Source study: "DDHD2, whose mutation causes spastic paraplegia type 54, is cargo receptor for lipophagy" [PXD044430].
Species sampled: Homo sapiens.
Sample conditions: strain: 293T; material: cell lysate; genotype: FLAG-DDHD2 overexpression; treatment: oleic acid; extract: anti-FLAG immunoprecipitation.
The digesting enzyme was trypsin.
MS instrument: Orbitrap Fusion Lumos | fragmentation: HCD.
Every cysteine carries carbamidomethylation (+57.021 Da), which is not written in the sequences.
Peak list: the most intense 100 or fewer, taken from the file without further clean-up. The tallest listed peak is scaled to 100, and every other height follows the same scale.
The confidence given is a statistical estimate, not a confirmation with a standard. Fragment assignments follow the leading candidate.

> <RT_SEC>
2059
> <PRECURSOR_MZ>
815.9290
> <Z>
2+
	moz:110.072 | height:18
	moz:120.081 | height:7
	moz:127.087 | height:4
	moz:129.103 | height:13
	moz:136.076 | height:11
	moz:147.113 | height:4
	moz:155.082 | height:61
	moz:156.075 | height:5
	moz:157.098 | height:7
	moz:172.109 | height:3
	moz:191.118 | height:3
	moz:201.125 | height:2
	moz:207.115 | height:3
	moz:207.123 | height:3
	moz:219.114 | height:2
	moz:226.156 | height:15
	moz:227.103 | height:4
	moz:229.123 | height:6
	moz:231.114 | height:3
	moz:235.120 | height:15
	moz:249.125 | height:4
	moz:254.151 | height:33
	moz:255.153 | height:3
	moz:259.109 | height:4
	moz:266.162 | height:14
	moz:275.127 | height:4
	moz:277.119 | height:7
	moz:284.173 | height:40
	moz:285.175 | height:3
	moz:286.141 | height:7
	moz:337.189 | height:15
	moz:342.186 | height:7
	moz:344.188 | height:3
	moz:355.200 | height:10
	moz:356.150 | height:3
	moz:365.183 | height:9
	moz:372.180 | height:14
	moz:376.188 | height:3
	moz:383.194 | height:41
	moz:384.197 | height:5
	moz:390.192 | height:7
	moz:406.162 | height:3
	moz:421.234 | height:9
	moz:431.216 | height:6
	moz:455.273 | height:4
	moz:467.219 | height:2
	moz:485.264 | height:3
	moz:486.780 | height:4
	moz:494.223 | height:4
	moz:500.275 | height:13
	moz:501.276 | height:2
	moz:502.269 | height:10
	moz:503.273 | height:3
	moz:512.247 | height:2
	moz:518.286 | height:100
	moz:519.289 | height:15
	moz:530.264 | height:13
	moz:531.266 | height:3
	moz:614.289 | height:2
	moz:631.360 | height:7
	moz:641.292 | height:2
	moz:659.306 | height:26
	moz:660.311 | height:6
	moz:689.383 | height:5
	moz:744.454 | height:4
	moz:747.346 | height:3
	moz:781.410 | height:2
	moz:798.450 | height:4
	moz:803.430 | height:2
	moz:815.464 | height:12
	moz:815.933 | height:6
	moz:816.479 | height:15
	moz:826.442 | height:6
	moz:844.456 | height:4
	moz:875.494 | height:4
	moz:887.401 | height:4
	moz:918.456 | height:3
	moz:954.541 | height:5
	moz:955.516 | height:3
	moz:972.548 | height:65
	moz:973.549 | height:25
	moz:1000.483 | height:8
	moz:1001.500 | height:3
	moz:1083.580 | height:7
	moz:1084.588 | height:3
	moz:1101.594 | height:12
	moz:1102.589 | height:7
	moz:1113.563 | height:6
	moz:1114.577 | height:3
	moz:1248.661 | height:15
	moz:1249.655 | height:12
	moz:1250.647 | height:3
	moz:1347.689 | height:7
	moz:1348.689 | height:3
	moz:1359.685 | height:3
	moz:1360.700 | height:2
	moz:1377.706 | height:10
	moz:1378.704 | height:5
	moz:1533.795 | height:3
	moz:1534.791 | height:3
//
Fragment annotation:
147.113	y1 +K
284.173	y2 +H
421.234	y3 +H
518.286	y4 +P
744.454	y6 +LI
875.494	y7 +M
972.548	y8 +P
486.780	y8++
1101.594	y9 +E
1248.661	y10 +F
1377.706	y11 +E
1533.795	y13 +GV
155.082	b2 +PG
254.151	b3 +V
383.194	b4 +E
530.264	b5 +F
659.306	b6 +E
887.401	b8 +PM
1000.483	b9 +L
1113.563	b10 +I
1347.689	b12 +PH
129.103	y1-H2O
266.162	y2-H2O
500.275	y4-H2O
955.516	y8-NH3
1083.580	y9-H2O
1359.685	y11-H2O
365.183	b4-H2O
641.292	b6-H2O
127.087	a2
226.156	a3
355.200	a4
502.269	a5
815.933	prec++
157.098	int GV
207.123	int PH-CO
227.103	int EP
235.120	int PH
249.125	int EF-CO
259.109	int EF-H2O
275.127	int HH
277.119	int EF
286.141	int GVE
342.186	int PML
372.180	int PHH
376.188	int VEF
406.162	int EFE
455.273	int PMLI
485.264	int IPHH
689.383	int PMLIPH
110.072	Imm-H
120.081	Imm-F
255.153	b3 13C
285.175	y2 13C
384.197	b4 13C
501.276	y4-H2O 13C
503.273	a5 13C
519.289	y4 13C
531.266	b5 13C
660.311	b6 13C
973.549	y8 13C
1084.588	y9-H2O 13C
1102.589	y9 13C
1249.655	y10 13C
1348.689	b12 13C
1360.700	y11-H2O 13C
1378.704	y11 13C
1534.791	y13 13C
Shortlist:
* PGVEFEPMLIPHHK - 99%
PTMs: none
Molecular formula: C76H115N19O19S
Theoretical neutral mass: 1629.8337 Da
Protein match: Triacylglycerol hydrolase DDHD2 (DDHD2, O94830)
Location: 553-566
Organism: Homo sapiens
Neutral mass: 1629.843 Da
Cleavage: one end was not made by the enzyme
Order not fixed by the main ion series: none